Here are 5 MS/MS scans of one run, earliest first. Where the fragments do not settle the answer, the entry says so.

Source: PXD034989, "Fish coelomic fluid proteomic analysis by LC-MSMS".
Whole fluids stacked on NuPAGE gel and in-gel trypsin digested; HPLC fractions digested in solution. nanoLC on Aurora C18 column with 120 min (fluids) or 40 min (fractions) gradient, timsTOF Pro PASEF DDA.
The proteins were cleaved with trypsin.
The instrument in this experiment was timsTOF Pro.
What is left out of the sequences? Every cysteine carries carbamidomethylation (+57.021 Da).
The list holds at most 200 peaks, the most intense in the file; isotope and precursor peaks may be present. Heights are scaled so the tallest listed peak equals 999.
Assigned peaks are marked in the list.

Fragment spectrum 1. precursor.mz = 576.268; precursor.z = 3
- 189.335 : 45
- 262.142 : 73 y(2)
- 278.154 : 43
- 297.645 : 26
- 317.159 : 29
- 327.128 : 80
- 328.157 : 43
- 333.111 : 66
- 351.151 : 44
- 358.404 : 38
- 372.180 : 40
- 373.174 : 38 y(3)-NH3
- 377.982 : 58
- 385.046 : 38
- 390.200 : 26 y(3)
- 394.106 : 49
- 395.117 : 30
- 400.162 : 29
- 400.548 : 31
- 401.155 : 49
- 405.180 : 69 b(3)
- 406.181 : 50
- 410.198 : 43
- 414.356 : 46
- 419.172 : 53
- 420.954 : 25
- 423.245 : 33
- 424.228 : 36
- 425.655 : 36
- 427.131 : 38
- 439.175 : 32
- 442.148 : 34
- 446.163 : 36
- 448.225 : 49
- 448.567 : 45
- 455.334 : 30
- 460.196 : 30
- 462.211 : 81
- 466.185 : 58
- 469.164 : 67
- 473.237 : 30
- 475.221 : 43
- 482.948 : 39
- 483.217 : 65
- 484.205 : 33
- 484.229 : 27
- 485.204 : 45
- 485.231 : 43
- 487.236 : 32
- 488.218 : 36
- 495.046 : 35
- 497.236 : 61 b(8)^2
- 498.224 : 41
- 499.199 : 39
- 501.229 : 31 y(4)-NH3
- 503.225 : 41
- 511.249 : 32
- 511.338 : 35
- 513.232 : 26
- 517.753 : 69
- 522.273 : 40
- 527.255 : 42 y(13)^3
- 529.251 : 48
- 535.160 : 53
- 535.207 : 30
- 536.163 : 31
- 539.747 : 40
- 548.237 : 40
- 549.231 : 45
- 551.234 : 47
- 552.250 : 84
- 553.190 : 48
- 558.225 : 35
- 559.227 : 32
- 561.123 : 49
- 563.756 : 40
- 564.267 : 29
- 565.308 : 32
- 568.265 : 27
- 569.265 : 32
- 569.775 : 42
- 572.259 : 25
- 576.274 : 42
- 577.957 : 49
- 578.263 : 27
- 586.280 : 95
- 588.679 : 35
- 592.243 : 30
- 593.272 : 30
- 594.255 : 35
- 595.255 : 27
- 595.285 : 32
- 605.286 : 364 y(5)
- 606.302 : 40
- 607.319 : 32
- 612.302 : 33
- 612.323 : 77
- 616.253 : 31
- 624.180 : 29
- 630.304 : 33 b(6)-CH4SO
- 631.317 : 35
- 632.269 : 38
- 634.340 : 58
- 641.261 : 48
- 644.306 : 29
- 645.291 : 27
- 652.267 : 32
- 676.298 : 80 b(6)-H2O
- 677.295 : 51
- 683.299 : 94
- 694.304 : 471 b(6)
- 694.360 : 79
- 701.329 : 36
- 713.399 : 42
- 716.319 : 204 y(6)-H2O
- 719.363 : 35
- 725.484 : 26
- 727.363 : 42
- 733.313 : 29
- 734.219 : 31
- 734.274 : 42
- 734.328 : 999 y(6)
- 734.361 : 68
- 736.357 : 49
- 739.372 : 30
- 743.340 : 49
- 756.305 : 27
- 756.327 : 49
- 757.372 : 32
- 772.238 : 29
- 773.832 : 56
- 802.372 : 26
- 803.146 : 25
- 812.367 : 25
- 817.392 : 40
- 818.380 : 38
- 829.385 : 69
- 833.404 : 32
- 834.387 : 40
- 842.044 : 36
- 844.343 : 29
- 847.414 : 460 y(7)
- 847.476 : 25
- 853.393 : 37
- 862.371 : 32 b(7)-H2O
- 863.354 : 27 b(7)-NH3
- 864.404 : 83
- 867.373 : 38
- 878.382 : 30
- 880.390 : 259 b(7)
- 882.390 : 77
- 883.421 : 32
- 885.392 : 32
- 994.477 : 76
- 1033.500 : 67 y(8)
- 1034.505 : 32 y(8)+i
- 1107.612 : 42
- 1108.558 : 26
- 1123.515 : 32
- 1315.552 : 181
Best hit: M[Oxidation]KESTTWLESQQDK, strong, 90%
Molecular formula: C72H115N19O28S; Theoretical neutral mass: 1725.7880 Da; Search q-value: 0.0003

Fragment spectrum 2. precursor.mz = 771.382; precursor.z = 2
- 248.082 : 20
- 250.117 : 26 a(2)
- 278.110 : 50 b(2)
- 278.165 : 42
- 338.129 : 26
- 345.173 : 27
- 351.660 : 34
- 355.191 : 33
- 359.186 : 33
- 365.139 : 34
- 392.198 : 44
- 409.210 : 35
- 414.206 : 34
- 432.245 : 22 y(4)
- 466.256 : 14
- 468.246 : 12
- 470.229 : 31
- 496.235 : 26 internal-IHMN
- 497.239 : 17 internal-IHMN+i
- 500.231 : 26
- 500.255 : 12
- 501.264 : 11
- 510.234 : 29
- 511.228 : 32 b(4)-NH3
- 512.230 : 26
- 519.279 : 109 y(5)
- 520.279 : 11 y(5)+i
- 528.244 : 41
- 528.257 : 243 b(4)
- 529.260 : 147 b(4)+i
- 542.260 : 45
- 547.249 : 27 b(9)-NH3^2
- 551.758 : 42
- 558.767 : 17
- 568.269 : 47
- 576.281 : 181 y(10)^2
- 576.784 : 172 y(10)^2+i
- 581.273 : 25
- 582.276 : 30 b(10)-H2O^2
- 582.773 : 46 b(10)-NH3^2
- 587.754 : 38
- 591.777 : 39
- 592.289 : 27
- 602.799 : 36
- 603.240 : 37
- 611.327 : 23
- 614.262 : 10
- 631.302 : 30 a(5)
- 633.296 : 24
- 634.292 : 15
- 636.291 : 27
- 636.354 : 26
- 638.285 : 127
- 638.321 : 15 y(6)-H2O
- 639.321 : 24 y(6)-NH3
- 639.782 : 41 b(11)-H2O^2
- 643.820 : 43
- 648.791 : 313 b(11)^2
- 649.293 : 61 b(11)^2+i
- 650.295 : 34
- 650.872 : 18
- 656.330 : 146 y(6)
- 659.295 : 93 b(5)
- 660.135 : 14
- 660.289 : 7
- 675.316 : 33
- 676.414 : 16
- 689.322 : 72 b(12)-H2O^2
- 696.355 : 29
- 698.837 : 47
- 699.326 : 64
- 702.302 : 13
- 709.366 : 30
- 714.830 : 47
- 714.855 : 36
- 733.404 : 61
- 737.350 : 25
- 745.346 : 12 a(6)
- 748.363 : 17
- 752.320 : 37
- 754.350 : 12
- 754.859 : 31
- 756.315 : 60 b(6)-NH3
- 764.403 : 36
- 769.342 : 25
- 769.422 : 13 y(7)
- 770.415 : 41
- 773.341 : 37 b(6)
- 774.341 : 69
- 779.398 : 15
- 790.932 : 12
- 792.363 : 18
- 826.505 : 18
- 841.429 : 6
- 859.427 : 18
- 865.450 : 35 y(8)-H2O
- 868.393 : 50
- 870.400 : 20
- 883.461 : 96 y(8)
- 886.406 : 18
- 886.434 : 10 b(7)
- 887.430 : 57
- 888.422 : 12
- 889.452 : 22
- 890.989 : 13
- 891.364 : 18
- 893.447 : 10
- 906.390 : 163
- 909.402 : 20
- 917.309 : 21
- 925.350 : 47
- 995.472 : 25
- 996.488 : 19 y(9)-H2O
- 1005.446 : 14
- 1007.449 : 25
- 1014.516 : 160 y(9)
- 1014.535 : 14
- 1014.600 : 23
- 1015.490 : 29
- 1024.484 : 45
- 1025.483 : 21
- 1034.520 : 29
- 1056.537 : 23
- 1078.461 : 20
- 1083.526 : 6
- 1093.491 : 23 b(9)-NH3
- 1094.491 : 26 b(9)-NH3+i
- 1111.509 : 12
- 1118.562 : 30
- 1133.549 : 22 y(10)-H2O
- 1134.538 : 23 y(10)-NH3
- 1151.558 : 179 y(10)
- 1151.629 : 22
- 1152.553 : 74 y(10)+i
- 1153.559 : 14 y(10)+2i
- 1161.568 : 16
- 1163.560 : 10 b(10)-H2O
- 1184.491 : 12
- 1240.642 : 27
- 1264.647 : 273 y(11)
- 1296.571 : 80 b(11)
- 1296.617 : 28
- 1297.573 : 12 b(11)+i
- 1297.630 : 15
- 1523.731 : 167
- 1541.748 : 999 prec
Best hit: NYIHMNIHSADVK, very strong, 99%
Molecular formula: C67H104N20O20S; Theoretical neutral mass: 1540.7456 Da; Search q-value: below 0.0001

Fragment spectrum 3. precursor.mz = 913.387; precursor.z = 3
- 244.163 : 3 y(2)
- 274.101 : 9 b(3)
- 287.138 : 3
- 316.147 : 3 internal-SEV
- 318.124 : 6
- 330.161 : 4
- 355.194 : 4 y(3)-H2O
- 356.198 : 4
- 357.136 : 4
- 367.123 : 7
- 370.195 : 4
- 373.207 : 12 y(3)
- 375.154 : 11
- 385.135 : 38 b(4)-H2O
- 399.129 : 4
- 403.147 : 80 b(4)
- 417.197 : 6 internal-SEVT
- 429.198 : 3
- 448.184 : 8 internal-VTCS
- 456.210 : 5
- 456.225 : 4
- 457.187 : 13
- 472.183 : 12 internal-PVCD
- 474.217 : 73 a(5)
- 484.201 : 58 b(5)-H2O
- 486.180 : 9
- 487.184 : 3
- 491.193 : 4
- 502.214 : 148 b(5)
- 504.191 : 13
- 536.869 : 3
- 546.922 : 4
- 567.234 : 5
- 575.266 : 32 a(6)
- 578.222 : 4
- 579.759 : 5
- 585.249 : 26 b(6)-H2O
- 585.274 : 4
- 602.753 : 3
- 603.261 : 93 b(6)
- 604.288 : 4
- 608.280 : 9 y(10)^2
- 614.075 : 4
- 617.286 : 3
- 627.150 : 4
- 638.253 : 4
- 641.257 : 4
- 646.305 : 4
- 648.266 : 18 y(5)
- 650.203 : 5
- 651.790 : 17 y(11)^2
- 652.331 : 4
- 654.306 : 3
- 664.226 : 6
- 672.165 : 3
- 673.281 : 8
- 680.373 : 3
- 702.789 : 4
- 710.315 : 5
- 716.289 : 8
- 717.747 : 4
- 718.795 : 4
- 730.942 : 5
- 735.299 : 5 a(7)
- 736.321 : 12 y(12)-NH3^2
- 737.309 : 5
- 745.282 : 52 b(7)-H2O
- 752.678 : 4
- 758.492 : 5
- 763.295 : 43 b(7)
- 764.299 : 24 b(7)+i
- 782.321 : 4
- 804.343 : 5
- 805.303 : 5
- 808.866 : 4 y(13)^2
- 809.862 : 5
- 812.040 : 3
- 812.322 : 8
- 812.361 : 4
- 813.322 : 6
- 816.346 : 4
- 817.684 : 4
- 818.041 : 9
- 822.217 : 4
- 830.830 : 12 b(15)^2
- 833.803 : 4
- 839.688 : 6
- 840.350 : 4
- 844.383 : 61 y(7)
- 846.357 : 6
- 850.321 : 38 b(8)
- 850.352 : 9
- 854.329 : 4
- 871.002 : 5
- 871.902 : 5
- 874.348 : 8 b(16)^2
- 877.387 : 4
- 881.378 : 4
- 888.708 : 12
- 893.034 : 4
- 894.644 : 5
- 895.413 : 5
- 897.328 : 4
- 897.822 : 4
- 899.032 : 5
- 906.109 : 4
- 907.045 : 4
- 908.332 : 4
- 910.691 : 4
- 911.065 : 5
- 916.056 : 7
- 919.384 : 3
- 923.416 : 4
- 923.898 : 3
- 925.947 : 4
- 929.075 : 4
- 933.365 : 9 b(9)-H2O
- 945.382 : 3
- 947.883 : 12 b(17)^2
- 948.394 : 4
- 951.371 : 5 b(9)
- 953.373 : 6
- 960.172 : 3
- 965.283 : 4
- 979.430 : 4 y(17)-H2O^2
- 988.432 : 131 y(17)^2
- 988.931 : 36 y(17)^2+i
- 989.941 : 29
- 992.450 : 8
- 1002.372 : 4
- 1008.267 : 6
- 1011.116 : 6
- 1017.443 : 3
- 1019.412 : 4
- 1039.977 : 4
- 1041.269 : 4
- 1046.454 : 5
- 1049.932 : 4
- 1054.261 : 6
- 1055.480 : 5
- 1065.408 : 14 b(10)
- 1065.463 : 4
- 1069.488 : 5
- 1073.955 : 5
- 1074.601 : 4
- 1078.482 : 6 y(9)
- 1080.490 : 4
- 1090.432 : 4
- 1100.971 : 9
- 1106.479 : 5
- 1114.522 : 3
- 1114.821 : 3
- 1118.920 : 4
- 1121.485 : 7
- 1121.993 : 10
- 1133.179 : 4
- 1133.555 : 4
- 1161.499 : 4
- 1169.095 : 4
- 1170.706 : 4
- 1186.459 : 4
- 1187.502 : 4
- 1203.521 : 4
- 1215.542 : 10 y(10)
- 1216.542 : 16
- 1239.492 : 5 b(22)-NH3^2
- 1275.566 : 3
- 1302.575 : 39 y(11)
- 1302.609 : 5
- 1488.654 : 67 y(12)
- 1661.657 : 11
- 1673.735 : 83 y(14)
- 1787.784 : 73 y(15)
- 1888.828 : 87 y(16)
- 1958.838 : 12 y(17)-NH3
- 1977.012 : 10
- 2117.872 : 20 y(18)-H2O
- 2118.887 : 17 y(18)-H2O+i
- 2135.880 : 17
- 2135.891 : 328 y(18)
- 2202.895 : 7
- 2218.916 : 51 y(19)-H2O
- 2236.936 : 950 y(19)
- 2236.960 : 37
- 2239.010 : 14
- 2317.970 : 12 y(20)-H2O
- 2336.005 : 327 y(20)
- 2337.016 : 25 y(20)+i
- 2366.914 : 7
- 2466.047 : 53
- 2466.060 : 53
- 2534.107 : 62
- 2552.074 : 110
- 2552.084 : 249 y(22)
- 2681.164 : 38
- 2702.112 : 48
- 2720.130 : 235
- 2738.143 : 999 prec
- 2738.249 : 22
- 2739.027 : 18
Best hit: GESEVTCSTNGQWSHSFPVCDEPK, very strong, 99%
Molecular formula: C114H168N32O43S2; Theoretical neutral mass: 2737.1384 Da; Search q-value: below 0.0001

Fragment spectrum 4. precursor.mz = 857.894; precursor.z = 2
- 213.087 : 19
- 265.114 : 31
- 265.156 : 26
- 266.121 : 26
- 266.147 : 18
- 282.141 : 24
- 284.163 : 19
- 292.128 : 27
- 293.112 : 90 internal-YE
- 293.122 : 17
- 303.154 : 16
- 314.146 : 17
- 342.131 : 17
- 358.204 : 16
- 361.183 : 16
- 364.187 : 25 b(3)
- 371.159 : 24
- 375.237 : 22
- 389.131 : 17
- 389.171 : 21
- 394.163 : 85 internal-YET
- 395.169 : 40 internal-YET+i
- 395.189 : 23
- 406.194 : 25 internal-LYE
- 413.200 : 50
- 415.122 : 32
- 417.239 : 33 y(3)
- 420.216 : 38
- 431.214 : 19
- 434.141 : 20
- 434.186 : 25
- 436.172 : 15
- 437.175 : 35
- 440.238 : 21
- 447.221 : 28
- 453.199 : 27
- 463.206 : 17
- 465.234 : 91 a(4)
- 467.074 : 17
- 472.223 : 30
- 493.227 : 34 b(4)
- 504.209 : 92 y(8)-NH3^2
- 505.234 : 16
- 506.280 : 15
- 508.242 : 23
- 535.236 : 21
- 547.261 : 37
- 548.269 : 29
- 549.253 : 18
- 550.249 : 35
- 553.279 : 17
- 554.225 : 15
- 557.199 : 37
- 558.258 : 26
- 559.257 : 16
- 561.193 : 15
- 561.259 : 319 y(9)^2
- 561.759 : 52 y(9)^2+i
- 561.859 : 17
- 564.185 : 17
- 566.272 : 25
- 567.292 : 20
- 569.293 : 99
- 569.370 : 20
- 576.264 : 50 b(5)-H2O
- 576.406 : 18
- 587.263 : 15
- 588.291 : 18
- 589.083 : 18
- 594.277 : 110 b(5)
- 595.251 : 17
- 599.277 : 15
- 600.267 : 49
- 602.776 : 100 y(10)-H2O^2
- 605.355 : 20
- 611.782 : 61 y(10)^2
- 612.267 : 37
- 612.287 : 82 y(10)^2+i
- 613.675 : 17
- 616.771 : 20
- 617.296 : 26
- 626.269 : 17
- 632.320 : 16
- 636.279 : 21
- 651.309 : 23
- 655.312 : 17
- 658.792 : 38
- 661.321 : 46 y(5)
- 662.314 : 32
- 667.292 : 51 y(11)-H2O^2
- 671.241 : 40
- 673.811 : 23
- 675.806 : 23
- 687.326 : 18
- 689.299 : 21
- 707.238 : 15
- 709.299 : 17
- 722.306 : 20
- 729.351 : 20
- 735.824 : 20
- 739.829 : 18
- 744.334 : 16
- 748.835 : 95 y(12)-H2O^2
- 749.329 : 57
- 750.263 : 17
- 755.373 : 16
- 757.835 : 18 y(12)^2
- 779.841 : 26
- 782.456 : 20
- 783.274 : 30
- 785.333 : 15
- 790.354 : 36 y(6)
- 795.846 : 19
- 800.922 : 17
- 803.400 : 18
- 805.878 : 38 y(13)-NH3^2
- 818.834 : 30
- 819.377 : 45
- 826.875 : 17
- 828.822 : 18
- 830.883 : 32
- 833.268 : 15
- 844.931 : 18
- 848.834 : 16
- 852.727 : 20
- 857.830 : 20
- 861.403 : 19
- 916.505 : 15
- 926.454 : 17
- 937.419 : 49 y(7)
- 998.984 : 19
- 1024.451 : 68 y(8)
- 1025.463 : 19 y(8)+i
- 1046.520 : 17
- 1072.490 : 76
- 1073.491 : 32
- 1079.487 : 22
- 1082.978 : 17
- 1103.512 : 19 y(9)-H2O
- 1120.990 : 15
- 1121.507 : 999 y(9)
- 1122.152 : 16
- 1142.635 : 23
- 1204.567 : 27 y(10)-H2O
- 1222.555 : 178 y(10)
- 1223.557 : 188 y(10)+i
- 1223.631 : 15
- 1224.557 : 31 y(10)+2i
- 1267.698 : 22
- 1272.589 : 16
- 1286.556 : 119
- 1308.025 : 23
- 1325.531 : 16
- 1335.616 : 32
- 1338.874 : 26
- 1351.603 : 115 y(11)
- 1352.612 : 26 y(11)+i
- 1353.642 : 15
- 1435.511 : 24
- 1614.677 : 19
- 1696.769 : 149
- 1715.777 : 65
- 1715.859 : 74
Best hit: SLYETPSFEEDLER, very strong, 99%
Molecular formula: C75H111N17O29; Theoretical neutral mass: 1713.7734 Da; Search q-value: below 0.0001

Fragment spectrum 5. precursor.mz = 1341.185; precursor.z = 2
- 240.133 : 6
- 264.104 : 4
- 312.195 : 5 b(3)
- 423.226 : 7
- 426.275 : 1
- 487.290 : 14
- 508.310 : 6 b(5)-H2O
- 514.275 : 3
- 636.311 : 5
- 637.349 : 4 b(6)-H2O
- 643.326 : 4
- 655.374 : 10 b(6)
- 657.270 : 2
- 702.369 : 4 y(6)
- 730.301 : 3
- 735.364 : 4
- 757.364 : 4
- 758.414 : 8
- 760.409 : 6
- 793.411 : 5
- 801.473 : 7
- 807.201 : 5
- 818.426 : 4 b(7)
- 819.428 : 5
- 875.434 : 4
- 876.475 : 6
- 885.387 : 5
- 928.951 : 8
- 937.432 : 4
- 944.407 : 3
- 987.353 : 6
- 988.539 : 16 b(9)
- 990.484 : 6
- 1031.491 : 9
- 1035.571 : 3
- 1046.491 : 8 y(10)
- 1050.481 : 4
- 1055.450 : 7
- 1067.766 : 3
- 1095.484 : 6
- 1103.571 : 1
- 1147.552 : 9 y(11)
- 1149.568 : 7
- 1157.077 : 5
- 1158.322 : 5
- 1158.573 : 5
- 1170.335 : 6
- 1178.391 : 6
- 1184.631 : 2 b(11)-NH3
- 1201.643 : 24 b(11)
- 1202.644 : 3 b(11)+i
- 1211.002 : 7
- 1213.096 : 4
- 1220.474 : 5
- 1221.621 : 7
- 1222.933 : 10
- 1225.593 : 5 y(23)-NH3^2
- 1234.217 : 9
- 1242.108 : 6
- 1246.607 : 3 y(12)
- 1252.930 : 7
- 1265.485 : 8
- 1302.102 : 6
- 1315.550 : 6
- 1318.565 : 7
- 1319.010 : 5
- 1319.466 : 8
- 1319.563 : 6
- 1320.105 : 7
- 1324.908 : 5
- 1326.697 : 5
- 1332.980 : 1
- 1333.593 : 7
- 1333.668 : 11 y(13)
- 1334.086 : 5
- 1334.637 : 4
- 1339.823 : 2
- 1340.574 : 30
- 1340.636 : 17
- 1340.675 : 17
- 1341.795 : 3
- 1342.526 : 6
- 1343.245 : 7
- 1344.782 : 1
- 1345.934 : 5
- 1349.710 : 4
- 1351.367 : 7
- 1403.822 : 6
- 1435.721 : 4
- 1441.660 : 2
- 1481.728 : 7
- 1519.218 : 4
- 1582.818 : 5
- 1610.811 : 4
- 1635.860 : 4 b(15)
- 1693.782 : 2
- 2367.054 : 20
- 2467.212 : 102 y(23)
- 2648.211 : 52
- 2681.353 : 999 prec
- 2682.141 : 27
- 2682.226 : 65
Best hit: LTPLTEYGINVFSVTGGETSEEPLK, weak, 60%